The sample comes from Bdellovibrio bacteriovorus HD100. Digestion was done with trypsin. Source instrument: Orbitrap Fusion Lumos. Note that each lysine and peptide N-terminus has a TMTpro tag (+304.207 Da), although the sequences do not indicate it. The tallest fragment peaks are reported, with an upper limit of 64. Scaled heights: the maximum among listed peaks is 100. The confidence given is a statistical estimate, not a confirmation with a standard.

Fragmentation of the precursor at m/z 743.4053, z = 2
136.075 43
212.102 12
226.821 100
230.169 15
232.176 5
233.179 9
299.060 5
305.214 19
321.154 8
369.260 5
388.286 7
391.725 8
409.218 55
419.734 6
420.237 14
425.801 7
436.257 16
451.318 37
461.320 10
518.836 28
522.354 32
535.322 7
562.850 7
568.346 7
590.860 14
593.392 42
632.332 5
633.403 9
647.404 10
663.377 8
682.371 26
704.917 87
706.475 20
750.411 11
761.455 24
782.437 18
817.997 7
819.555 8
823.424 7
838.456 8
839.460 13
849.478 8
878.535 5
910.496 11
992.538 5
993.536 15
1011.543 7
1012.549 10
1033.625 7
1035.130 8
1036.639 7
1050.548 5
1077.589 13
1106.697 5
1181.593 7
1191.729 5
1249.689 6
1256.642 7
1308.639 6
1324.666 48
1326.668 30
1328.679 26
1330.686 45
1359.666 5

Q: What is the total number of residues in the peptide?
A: Length: 10 residues.

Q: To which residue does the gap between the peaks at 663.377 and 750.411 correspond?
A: Measured gap 87.034 versus residue mass 87.032: a match to serine (S).

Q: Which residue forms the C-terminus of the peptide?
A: R = arginine.

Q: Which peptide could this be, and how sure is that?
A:
  MVQSVLDAYR [firm]

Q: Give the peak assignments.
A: 409.218 -> y_3, 136.075 -> imm. Y, 305.214 -> tag ion, 436.257 -> b_1, 1077.589 -> b_7, 750.411 -> b_4, 663.377 -> b_3, 321.154 -> y_2-NH3, 849.478 -> b_5, 535.322 -> b_2, 823.424 -> y_7, 1050.548 -> y_9

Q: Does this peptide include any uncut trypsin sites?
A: There are none.

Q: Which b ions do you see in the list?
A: b1, b2, b3, b4, b5 and b7.